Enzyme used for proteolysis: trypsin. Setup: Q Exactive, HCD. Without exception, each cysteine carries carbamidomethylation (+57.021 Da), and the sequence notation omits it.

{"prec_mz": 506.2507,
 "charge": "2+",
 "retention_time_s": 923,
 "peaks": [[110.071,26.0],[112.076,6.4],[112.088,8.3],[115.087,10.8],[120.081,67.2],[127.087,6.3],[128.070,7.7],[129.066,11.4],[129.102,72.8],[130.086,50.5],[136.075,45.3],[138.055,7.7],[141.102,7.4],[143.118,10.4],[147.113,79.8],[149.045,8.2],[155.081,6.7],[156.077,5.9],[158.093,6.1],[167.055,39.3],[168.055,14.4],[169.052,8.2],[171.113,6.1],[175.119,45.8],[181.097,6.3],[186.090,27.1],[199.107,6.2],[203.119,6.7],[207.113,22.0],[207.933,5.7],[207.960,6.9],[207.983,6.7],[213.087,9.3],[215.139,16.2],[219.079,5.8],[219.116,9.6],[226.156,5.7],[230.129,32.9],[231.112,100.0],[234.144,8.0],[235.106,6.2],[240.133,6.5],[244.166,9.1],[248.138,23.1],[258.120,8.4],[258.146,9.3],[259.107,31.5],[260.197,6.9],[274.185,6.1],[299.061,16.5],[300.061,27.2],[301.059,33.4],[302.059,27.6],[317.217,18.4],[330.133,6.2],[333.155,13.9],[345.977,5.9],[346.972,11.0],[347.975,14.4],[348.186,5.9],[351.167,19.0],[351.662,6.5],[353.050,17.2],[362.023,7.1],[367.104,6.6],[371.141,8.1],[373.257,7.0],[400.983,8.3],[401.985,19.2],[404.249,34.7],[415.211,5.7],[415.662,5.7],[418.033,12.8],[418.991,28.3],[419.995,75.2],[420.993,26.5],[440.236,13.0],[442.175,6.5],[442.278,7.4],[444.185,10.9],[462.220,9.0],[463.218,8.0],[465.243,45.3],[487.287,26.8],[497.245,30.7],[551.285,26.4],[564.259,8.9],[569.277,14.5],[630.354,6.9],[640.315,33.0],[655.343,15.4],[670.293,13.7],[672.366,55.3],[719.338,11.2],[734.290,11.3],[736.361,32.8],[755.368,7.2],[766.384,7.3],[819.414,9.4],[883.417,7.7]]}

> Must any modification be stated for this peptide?
Yes, the peptide bears oxidation on M5.

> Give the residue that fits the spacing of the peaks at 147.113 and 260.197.
The observed gap, 113.084, agrees with the residue mass of leucine or isoleucine (L/I), 113.084.

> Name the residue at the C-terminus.
K = lysine.

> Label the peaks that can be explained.
immonium F 120.081, y1-H2O 129.102, y1-NH3 130.086, y1 147.113, int. SGL-H2O 240.133, a2 248.138, b2-H2O 258.120, int. SGL 258.146, b2-NH3 259.107, y2 260.197, y3 317.217, b3 333.155, y4 404.249, b4-NH3 444.185, y5-CH4SO 487.287, precursor-H2O²⁺ 497.245, y5 551.285, y7-CH4SO 672.366, y7-NH3 719.338, b7-H2O 734.290, y7 736.361

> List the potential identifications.
QFGQM[+15.9949]SGLK
Probability correct: 0.99
Competing matches: -

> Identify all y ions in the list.
y1, y2, y3, y4, y5 and y7.